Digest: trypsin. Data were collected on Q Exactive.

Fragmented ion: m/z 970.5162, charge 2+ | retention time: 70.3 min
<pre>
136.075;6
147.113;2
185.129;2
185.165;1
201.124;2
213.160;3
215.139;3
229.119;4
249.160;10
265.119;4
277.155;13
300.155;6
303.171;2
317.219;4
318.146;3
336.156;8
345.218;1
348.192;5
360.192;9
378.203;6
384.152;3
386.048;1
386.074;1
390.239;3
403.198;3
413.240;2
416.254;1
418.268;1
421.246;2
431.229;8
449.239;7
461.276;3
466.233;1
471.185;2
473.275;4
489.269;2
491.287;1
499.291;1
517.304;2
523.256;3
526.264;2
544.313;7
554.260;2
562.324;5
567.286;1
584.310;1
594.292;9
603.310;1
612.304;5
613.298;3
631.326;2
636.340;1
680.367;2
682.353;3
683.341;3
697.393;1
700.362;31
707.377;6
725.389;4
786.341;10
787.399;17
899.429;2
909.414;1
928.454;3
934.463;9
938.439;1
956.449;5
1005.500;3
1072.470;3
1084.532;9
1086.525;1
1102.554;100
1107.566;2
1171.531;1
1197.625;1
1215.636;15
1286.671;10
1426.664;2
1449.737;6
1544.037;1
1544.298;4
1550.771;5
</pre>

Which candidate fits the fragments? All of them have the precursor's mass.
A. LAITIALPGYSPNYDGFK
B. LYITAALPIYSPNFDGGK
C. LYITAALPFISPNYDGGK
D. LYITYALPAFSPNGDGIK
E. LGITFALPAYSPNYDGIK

Answer: D, LYITYALPAFSPNGDGIK. Matched b and y ions: 3 for A, 8 for B, 7 for C, 17 for D and 2 for E.

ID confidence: 99%
Identified fragments:
| m/z | ion |
|---|---|
| 136.08 | immonium Y |
| 147.11 | y1 |
| 185.13 | internal AL |
| 215.14 | internal IT |
| 249.16 | a2 |
| 265.12 | internal TY |
| 277.16 | b2 |
| 317.22 | y3 |
| 318.15 | internal TYA-H2O |
| 336.16 | internal TYA |
| 348.19 | internal YAL |
| 360.19 | internal YIT-H2O |
| 378.20 | internal YIT |
| 384.15 | internal PNGD |
| 390.24 | b3 |
| 403.20 | internal PAFS |
| 449.24 | internal ITYA |
| 473.28 | b4-H2O |
| 489.27 | y5 |
| 491.29 | b4 |
| 554.26 | internal PNGDGI |
| 603.31 | y6 |
| 636.34 | b5-H2O |
| 682.35 | y7-H2O |
| 683.34 | y7-NH3 |
| 697.39 | a6 |
| 700.36 | y7 |
| 707.38 | b6-H2O |
| 725.39 | b6 |
| 787.40 | y8 |
| 934.46 | y9 |
| 1005.50 | y10 |
| 1084.53 | y11-H2O |
| 1102.55 | y11 |
| 1197.63 | y12-H2O |
| 1215.64 | y12 |
| 1286.67 | y13 |
| 1449.74 | y14 |
| 1550.77 | y15 |